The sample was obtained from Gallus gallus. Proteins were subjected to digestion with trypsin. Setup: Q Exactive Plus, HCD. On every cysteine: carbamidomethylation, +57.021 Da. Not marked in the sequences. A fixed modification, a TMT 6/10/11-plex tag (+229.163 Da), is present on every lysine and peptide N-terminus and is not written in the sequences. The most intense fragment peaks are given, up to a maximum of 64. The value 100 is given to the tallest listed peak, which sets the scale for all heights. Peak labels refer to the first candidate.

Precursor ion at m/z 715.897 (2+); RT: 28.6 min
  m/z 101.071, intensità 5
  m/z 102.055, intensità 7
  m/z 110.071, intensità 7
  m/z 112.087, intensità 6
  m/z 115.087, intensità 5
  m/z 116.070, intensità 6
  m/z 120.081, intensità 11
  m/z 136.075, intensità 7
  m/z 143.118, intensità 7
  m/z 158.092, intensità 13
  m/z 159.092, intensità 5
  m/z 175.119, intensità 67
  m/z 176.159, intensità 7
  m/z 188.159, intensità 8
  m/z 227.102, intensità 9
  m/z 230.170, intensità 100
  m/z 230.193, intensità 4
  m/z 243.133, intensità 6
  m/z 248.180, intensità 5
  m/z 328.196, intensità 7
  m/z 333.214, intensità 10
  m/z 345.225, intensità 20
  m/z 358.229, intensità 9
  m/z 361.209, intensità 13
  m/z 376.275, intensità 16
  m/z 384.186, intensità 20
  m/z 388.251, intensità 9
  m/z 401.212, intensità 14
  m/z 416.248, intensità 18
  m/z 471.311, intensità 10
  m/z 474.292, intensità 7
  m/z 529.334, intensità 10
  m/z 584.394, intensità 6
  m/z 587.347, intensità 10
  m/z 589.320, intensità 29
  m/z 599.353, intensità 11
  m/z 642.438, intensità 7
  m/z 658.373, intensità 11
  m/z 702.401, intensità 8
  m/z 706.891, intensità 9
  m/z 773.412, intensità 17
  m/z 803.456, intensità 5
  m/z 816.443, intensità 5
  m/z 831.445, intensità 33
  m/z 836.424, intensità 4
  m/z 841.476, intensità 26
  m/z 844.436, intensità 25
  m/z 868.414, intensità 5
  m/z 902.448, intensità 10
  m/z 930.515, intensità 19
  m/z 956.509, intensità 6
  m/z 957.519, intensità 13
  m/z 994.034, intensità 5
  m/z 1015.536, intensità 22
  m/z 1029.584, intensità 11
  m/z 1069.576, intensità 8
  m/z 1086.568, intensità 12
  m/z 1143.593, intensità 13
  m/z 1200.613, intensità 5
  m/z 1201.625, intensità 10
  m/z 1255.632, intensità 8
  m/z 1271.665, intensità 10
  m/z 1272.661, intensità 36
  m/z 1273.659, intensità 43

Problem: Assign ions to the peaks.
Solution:
- y1 +R, 175.12
- y3 +GI, 345.23
- y5 +LE, 587.35
- y7 +GE, 773.41
- y8 +E, 902.45
- y9 +L, 1015.54
- b1 +W, 416.25
- b2 +L, 529.33
- b3 +E, 658.37
- b5 +GE, 844.44
- b6 +L, 957.52
- b7 +E, 1086.57
- b8 +G, 1143.59
- y1-NH3, 158.09
- y3-NH3, 328.20
- a1, 388.25
- a5, 816.44
- parent-H2O++, 706.89
- imm(E), 102.06
- imm(R-NH3), 112.09
- imm(W), 159.09
- intact tag, 230.17

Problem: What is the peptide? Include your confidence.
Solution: WLEGELEGIR [confident, 99%]

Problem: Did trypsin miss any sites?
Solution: No missed sites.

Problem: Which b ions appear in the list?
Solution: b1, b2, b3, b5, b6, b7 and b8.